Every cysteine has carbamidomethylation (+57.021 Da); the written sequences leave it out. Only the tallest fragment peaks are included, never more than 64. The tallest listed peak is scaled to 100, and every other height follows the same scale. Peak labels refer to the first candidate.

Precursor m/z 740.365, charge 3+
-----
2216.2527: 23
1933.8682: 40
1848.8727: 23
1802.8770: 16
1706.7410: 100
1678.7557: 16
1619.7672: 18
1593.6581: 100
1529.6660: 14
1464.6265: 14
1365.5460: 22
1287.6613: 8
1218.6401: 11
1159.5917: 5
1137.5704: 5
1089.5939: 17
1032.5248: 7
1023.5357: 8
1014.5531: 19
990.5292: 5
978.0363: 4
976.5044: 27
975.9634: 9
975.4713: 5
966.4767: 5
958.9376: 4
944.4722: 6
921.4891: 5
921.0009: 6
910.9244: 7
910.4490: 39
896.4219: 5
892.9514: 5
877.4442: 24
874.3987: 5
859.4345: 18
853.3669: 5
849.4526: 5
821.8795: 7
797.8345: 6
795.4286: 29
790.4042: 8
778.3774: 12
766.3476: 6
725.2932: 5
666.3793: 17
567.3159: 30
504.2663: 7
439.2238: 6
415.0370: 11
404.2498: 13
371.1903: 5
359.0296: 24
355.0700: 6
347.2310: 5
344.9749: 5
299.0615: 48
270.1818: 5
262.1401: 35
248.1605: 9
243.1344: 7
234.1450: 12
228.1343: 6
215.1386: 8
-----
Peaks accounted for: 234.1450: y_2 | 347.2310: y_3 | 859.4345: y_7 | 1619.7672: y_13 | 874.3987: y_14²⁺ | 1848.8727: y_15 | 975.4713: y_16²⁺ | 270.1818: b_3 | 766.3476: y_12-NH3²⁺
Call: GVITTQAENM(+15.99)WIHM(+15.99)DIISK
Chance of being right: 90%
Molecular formula: C96H155N25O31S2 | Theoretical neutral mass: 2218.0762 Da | Bond coverage: 7 of 18 | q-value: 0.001 | From protein: Spermidine synthase (SPE3, Q59Z50)
Looks chimeric with: M(+15.99)REEYQSNSSHVELINLDEVYGVTK (4+), giving 248.1605: y_2 | 404.2498: y_4 | 567.3159: y_5 | 725.2932: b_5 | 795.4286: y_7 | 910.4490: y_8 | 1023.5357: y_9 | 1365.5460: b_11 | 1464.6265: b_12 | 1593.6581: b_13 | 1706.7410: b_14 | 1933.8682: b_16

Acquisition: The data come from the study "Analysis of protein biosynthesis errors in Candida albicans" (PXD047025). organism=Candida albicans. The study develops mass spectrometry and bioinformatics pipelines to detect low-level amino acid misincorporation across the Candida albicans proteome. It compares a wild-type strain with an engineered strain that misincorporates leucine at high levels at CUG codons. Each lysate was split into 8 gel fractions, and the fractions were reinjected using exclusion lists. Sample conditions: strain: T0; genotype: wild type; material: cells; medium: YPD; time: exponential phase (OD 1.0-1.5). Proteolysis: trypsin. Data acquired on Q Exactive.